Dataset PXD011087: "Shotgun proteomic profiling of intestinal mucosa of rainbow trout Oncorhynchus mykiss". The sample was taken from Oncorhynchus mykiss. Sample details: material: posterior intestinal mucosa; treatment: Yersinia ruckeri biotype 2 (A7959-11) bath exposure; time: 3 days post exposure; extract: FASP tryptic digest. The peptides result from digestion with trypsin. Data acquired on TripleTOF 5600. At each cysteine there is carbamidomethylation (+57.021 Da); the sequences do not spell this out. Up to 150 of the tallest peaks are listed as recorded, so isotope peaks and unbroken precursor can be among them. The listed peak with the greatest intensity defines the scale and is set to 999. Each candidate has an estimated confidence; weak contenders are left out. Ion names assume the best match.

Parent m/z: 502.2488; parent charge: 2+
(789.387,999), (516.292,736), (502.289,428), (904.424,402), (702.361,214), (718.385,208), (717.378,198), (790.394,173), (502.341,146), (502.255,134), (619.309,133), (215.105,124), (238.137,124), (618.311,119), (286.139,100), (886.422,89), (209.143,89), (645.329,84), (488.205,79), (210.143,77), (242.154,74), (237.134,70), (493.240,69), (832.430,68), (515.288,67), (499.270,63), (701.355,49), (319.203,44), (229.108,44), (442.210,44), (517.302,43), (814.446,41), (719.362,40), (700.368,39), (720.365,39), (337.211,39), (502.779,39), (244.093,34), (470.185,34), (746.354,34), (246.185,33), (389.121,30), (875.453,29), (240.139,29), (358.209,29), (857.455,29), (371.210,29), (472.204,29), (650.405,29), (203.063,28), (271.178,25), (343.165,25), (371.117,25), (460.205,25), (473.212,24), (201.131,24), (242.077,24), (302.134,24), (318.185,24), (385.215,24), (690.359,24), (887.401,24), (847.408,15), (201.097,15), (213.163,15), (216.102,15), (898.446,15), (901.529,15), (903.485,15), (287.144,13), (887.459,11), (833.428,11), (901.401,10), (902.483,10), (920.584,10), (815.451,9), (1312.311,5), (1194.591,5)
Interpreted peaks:
y4 516.292
y5 +E 645.329
y6 +G 702.361
y7 +S 789.387
y8 +D 904.424
b2 +VD 215.105
b3 +S 302.134
b5 +GE 488.205
y2-NH3 271.178
y4-NH3 499.270
y6-NH3²⁺ 343.165
y8-H2O 886.422
y8-NH3 887.401
b5-H2O 470.185
a5 460.205
precursor-H2O²⁺ 493.240
y7 isotope 790.394
ID: VDSGEPMLR (secure, 99%)
Error: +2.6 ppm; Cleavages seen: 5 of 8; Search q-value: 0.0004; Neutral mass: 1002.483 Da; Residues whose order the peaks leave open: P6-R9